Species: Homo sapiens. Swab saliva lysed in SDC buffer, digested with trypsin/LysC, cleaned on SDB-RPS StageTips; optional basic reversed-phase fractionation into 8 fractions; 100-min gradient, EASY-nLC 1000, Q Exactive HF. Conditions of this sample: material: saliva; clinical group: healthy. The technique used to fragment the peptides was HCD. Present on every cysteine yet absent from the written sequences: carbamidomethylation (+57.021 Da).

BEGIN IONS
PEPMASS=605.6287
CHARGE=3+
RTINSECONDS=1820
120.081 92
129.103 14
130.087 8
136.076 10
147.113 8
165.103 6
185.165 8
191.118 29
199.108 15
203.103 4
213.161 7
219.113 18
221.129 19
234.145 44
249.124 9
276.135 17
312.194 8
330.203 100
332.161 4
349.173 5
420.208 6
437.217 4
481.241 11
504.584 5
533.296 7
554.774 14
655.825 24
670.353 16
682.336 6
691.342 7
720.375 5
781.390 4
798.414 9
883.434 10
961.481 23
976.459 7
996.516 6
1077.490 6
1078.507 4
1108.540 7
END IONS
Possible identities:
  [Carbamyl]-SRFATTFYQHLADSK, probability 0.90
Modified residues: carbamylation on the N-terminus; Formula: C81H119N23O25; Explained intensity: 66%; Protein match: Antithrombin-III (SERPINC1, P01008); Position in protein: 88-102; Organism: Homo sapiens; Residues the ladder does not order: S1-F3
Fragment assignments:
120.08,imm. F
234.15,y2
191.12,int. FA-CO
655.83,y11^2+
961.48,y8
221.13,int. TF-CO
219.11,int. FA
670.35,y6
554.77,y9^2+
129.10,y1-H2O
481.24,y8^2+
136.08,imm. Y
249.12,int. TF
798.41,y7
130.09,y1-NH3
147.11,y1
533.30,y5
691.34,y12^2+
1108.54,y9
420.21,y4
682.34,y12-H2O^2+
349.17,y3
203.10,int. TT
437.22,int. HLAD
781.39,y7-NH3